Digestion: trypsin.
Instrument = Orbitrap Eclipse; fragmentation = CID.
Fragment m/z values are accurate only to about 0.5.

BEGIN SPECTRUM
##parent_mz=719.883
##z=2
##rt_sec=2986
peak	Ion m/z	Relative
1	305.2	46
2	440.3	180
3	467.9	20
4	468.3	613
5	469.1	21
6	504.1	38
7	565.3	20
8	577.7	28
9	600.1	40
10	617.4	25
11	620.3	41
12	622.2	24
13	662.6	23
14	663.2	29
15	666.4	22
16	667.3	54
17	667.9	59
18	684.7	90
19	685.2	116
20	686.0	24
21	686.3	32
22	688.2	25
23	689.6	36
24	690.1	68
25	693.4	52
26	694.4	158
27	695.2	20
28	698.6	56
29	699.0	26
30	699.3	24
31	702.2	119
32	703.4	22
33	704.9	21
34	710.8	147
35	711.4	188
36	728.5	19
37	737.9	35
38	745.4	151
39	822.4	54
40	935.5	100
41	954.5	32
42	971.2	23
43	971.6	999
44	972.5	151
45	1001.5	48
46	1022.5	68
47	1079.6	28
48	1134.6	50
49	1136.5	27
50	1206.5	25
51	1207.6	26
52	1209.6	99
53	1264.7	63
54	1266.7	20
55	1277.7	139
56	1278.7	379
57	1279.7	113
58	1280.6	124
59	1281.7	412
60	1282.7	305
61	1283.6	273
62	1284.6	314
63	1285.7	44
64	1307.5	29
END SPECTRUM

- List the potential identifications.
  (+304.21)-YPEQLSGGQR
Match probability: 99%

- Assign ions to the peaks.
    440.3 a1
  468.3 b1
  469.1 b1 M+1
  565.3 b2
  617.4 y6
  666.4 a3
  694.4 b3
  710.8 precursor-H2O^2
  745.4 y7
  822.4 b4
  935.5 b5
  954.5 y9-NH3
  971.6 y9
  972.5 y9 M+1
  1022.5 b6
  1079.6 b7
  1136.5 b8
  1264.7 b9

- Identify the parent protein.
  ABC-type quaternary amine transporter (KY5_0799, A0A291Q2V1), residues 133 to 142; number of other genes with the same peptide: 1.

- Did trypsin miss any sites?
  Zero.